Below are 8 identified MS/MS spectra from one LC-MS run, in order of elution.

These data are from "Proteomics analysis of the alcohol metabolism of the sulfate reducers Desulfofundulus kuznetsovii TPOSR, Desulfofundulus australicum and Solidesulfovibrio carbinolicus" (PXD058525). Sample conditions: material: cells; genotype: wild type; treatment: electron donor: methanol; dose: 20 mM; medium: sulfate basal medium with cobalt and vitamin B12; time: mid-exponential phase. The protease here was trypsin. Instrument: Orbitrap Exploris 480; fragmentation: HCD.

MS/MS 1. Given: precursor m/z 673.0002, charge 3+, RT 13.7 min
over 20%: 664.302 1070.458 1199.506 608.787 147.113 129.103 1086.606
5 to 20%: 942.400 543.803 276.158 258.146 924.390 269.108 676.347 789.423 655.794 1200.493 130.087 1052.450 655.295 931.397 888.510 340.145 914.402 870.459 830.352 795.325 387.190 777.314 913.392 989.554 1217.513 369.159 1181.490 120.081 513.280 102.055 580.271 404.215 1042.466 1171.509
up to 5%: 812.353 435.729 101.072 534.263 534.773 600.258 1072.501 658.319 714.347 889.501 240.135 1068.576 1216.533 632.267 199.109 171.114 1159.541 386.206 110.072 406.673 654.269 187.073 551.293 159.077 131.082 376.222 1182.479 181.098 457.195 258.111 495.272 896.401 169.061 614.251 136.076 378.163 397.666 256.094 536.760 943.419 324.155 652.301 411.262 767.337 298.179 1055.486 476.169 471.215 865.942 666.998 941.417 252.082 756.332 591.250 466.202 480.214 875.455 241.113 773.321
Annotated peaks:
101.072: imm(Q)
110.072: imm(H)
129.103: y1-H2O
130.087: y1-NH3
136.076: imm(Y)
147.113: y1
241.113: a2
258.146: y2-NH3
269.108: b2
298.179: internal-PTV
340.145: b3
376.222: y3
378.163: b8-H2O++
386.206: y6-H2O++
406.673: b9-H2O++
411.262: internal-PTVI
457.195: b10-H2O++
466.202: b10++
495.272: y8++
513.280: y4
543.803: y9++
654.269: b7-H2O
658.319: y5-H2O
666.998: p-H2O+++
676.347: y5
773.321: b8
789.423: y6
830.352: b9
865.942: y17-H2O++
888.510: y7
913.392: b10-H2O
931.397: b10
989.554: y8
1068.576: y9-H2O
1086.606: y9
Sequence: MHASSGTTGTPTVIYHTQK (0.99)
Modified residues: none
Elemental formula: C86H137N25O29S
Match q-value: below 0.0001
Probably co-isolated: EGSSDRYFQEK/2 at m/z 673.31, with b2 187.073, y2 276.158, y3 404.215, b6 632.267, y5 714.347, b7 795.325, b8 942.400, b9 1070.458, y9 1159.541, b10 1199.506

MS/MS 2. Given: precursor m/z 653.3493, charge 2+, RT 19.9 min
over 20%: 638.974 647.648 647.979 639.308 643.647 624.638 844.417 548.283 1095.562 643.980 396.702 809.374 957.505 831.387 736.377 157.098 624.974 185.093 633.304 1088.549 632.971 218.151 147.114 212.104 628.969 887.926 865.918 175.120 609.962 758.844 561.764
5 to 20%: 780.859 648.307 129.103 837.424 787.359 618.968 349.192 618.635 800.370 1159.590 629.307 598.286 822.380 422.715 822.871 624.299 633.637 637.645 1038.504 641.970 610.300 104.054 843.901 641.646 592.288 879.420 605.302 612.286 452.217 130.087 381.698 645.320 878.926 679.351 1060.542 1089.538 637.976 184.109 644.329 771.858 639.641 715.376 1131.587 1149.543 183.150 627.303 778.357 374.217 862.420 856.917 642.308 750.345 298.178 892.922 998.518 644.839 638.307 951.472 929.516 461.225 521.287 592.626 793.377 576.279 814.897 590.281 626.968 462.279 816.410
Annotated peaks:
104.054: imm(M)
129.103: y1-H2O
130.087: y1-NH3
147.114: y1
218.151: y2
349.192: y3
422.715: b7++
462.279: y4
644.839: p-NH3++
715.376: b6
844.417: b7
929.516: a8
957.505: b8
1088.549: b9
1131.587: a10
1159.590: b10
Sequence: TRETLNEIMAK (0.90)
Modified residues: none
Elemental formula: C54H96N16O19S
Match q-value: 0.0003

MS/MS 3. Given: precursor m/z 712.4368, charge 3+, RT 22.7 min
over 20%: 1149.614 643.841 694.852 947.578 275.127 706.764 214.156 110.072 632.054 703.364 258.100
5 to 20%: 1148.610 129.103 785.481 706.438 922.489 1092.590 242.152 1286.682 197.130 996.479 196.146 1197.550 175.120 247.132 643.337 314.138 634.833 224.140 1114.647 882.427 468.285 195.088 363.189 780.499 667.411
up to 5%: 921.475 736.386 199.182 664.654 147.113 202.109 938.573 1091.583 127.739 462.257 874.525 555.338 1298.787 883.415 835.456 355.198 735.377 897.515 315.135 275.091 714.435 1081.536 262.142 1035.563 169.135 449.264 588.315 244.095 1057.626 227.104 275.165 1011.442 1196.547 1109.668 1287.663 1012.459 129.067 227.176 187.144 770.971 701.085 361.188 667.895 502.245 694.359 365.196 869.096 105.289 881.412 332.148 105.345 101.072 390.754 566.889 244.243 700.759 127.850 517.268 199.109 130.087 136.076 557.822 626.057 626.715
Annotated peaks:
101.072: a1
129.103: y1-H2O
130.087: y1-NH3
147.113: y1
214.156: a2
224.140: b2-H2O
242.152: b2
262.142: y2
355.198: internal-PEK
363.189: y3
462.257: y4
468.285: internal-IPEK
557.822: y11++
632.054: y18+++
667.411: b13-NH3++
706.438: p-H2O+++
706.764: p-NH3+++
785.481: y7
938.573: y18-H2O++
947.578: y18++
1057.626: y10
1114.647: y11
1298.787: y13
Sequence: QIPEKIKALGGSKPLIVTDK (0.90)
Modified residues: none
Elemental formula: C97H171N25O28
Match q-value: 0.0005

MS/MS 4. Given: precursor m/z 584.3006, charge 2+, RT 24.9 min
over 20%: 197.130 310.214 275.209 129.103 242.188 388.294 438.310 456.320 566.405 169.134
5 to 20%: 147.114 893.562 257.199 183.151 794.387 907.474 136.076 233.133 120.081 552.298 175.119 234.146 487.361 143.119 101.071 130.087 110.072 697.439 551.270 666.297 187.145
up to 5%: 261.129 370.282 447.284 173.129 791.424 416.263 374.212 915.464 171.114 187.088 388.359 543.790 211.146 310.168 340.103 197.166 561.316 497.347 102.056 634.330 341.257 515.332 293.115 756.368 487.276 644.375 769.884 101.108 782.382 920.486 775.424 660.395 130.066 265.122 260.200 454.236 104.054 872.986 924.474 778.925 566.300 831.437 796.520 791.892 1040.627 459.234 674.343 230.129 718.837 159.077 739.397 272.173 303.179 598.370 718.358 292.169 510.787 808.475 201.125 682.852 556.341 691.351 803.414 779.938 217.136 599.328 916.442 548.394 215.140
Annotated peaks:
101.108: imm(K)
104.054: imm(M)
129.103: y1-H2O
130.087: y1-NH3
147.114: y1
197.130: b2-CH4SO
233.133: a2
234.146: y2
261.129: b2
310.214: b3-CH4SO
374.212: b3
438.310: b4-CH4SO
454.236: y7++
510.787: y8++
551.270: y4
552.298: p-CH4SO++
599.328: b5-H2O
666.297: y5
775.424: a6
794.387: y6
803.414: b6
907.474: y7
916.442: b7-H2O
Sequence: M(+15.99)LIKDWMSK (0.90)
Modified residues: oxidation on M1
Elemental formula: C52H86N12O14S2
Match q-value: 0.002
Probably co-isolated: KFPVVVINPR/2 at m/z 584.87, with y1 175.119, y2 272.173, y5 598.370, y6 697.439, y8 893.562, y9 1040.627

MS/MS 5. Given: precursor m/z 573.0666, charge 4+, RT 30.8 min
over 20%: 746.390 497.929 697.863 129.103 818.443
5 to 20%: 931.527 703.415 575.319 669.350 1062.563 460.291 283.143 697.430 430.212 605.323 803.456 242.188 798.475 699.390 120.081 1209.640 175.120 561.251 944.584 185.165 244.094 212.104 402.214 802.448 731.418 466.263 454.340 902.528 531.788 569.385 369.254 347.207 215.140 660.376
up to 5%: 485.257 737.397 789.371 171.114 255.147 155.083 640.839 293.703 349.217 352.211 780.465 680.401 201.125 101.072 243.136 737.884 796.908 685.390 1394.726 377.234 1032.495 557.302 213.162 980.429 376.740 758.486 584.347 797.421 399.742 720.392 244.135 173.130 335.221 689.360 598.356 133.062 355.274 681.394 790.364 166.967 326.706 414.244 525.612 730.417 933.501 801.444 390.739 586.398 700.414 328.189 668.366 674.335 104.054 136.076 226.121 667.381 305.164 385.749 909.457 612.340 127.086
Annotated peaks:
101.072: imm(Q)
104.054: imm(M)
120.081: imm(F)
127.086: internal-PG-CO
155.083: internal-PG
175.120: y1
185.165: internal-LV-CO
212.104: internal-PGG
213.162: internal-LV
242.188: b2
244.094: internal-DQ
283.143: internal-PGGA
328.189: internal-LVD
347.207: y3
349.217: b6++
352.211: y6++
355.274: b3
390.739: b7-H2O++
399.742: b7++
430.212: internal-PGGAF
454.340: b4
460.291: y4
466.263: y8++
497.929: y14+++
531.788: y9++
557.302: y5-H2O
561.251: internal-PGGAFM
575.319: y5
605.323: y10++
640.839: y11++
669.350: y12++
680.401: b6-NH3
697.430: b6
697.863: y13++
703.415: y6
746.390: y14++
780.465: b7-H2O
796.908: y15++
798.475: b7
818.443: y7
909.457: y17-H2O++
931.527: y8
1062.563: y9
1209.640: y10
1394.726: y13
Sequence: LKLVDQTPGGAFMLDKDLATR (0.99)
Modified residues: none
Elemental formula: C101H169N27O31S
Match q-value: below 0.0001

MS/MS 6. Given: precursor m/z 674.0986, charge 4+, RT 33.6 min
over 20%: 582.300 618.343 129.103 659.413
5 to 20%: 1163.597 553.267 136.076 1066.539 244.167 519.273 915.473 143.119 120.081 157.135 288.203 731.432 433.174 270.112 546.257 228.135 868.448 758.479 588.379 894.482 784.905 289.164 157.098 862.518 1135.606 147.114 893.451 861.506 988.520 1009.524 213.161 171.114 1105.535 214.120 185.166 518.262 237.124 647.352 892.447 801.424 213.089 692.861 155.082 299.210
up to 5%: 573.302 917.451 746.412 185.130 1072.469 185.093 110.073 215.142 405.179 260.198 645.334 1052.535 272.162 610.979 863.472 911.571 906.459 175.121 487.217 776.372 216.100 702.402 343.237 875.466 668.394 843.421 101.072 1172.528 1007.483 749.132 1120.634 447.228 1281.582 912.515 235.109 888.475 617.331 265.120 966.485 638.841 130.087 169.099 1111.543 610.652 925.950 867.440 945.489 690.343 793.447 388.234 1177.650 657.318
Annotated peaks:
110.073: imm(H)
129.103: a2
130.087: y1-NH3
136.076: imm(Y)
147.114: y1
157.098: b2
214.120: b3
244.167: y4++
260.198: y2
272.162: internal-GLT
573.302: b6-H2O
588.379: y5
610.652: y18+++
659.413: y6
758.479: y7
801.424: y16++
906.459: y18-H2O++
915.473: y18++
1120.634: y11
Sequence: GVGLTYATTPMGADHTAGYAVATNILK (0.90)
Modified residues: none
Elemental formula: C119H189N31O38S
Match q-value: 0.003

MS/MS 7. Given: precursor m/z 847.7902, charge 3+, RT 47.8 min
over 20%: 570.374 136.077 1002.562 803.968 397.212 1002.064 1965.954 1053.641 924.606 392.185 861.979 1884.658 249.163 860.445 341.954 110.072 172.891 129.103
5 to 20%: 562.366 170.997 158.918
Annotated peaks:
136.077: imm(Y)
249.163: a2
392.185: b3
397.212: internal-PALD
570.374: y5
803.968: y14++
924.606: y8
1002.064: y18++
1002.562: y18++ isotope
1053.641: y9
Sequence: LYDM(+15.99)PALDPDEVLEQILPVAKR (0.90)
Modified residues: oxidation on M4
Elemental formula: C114H185N27O36S
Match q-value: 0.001

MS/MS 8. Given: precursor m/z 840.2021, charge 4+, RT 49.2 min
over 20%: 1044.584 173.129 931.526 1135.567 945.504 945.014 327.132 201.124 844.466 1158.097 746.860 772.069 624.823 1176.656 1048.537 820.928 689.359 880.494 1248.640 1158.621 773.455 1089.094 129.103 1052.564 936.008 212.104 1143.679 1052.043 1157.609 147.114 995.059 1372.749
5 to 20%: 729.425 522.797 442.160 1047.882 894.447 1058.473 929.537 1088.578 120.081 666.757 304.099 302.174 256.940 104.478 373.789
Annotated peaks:
129.103: y1-H2O
147.114: y1
173.129: a2
201.124: b2
212.104: internal-PN
302.174: b3
327.132: internal-DPN
442.160: internal-DPND
772.069: y21+++
773.455: y7
880.494: y16++
929.537: b9
931.526: y9
936.008: y17-H2O++
945.014: y17++
1052.043: y19++
1143.679: y11
1157.609: y21++
1248.640: b23-H2O++
Sequence: SLTIDKTAVDPNDVEM(+15.99)LQDLVLSAVNDGIKK (0.90)
Modified residues: oxidation on M16
Elemental formula: C144H245N37O52S
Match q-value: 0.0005